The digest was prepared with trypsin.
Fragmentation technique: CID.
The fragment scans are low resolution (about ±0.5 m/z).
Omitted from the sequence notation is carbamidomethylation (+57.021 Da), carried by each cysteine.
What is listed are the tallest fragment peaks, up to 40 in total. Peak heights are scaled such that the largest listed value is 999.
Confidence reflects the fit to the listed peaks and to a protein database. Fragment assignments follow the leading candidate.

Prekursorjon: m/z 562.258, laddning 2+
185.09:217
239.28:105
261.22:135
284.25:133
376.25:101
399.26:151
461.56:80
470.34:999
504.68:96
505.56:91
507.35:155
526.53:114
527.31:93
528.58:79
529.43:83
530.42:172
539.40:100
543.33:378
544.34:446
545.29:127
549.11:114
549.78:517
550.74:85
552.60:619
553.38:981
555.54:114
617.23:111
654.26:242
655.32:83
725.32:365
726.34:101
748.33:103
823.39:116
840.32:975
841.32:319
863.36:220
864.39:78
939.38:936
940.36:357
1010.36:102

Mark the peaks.
y2 +NK: 261.22
y3 +D: 376.25
y4 +M: 507.35
y5 +M[+15.9949]: 654.26
y6 +A: 725.32
y7 +D: 840.32
y8 +V: 939.38
y9 +A: 1010.36
b2 +LA: 185.09
b3 +V: 284.25
b4 +D: 399.26
b6 +AM[+15.9949]: 617.23
b7 +M: 748.33
b8 +D: 863.36
y7-NH3: 823.39
b5 or y8++: 470.34
prec-H2O++: 553.38
y5 isotope: 655.32
y6 isotope: 726.34
y7 isotope: 841.32
b8 isotope: 864.39
y8 isotope: 940.36

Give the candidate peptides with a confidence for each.
LAVDAM[+15.9949]MDNK 0.95 or LAVDAMM[+15.9949]DNK 0.05
Localization is not certain.